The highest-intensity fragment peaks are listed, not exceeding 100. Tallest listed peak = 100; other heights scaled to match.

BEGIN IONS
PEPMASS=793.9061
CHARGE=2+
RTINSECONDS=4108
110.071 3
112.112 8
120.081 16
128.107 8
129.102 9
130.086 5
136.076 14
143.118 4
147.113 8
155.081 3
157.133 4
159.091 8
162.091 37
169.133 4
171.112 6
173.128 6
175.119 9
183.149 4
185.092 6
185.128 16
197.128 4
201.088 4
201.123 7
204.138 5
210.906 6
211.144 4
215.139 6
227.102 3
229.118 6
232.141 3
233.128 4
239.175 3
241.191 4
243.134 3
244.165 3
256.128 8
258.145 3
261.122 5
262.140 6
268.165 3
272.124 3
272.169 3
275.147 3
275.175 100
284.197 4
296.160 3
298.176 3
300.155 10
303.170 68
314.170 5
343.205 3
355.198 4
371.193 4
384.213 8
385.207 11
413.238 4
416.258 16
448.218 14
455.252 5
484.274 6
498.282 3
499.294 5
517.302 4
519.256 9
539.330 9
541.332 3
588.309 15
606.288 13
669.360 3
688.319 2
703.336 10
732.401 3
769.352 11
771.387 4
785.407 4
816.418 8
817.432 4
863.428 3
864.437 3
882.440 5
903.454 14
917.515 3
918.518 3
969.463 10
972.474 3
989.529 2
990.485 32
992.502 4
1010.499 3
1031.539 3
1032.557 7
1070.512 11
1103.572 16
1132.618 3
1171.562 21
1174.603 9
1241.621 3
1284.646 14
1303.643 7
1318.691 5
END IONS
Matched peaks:
147.113 y1
262.140 y2
448.218 y3
519.256 y4
606.288 y5
769.352 y6
882.440 y7
969.463 y8
1070.512 y9
1171.562 y10
1284.646 y11
303.170 b2
416.258 b3
517.302 b4
129.102 y1-18
130.086 y1-17
499.294 b4-18
112.112 a1
275.175 a2
173.128 internal SL-28
197.128 internal IT-18
201.123 internal SL
215.139 internal IT
136.076 Y immonium
159.091 W immonium
Suggested sequence: (+26)-LYITTSLYSAWDK
Chance of being right: 85%
Modified residues: an acetaldehyde adduct on the N-terminus | Cleavages seen: 11 of 12 | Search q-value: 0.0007 | Protein: Methanethiol oxidase (SELENBP1, Q13228) | Species: Homo sapiens | Measured neutral mass: 1585.798 Da | Order not fixed by the main ion series: L1-Y2

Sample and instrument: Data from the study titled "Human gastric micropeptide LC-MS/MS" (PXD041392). The sample was taken from Homo sapiens. Sample details: extract: 3-10 kDa ultrafiltration fraction. Proteins were proteolysed with trypsin. Fragment spectra were generated by HCD and measured on Orbitrap Fusion Lumos.